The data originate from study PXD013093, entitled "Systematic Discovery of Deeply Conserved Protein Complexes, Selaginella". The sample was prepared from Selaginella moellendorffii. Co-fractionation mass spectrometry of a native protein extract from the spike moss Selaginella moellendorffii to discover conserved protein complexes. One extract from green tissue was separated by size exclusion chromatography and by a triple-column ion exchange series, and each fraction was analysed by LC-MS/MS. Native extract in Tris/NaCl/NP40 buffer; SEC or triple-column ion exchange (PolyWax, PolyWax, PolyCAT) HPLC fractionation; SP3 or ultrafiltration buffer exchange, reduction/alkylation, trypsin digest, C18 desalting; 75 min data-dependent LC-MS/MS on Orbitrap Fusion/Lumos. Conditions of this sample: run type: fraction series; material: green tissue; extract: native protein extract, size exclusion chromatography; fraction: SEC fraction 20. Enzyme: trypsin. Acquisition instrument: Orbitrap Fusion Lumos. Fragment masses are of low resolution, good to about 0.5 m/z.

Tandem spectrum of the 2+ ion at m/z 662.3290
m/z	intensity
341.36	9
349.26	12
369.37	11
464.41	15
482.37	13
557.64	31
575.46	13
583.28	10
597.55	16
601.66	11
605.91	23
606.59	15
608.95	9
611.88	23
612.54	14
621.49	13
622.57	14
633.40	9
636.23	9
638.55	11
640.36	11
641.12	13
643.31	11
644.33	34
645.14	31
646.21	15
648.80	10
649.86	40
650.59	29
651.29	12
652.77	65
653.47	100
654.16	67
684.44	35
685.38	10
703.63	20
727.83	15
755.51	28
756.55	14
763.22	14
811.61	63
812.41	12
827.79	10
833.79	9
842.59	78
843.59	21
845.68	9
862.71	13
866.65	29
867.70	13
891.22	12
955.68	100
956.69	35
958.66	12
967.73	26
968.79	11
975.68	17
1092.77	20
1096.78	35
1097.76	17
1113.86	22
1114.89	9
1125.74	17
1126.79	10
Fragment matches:
| m/z | ion |
|---|---|
| 341.36 | a4 |
| 369.37 | b4 |
| 464.41 | b5-H2O |
| 482.37 | b5 |
| 597.55 | y5 |
| 622.57 | b7-H2O |
| 653.47 | parent-H2O++ |
| 684.44 | y6 |
| 685.38 | y6 M+1 |
| 755.51 | y7 |
| 756.55 | y7 M+1 |
| 842.59 | y8 |
| 843.59 | y8 M+1 |
| 955.68 | y9 |
| 956.69 | y9 M+1 |
| 1092.77 | b11 |
| 1125.74 | y11 |
| 1126.79 | y11 M+1 |
Possible peptides:
  TPGILSASSYDGR	almost certain, 99%
Modifications: none | Molecular formula: C56H90N16O21 | Matched intensity: 38% | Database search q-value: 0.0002 | Neutral mass: 1322.643 Da | Order not shown by the fragments: T1-P2, G3-I4, S9-D11, G12-R13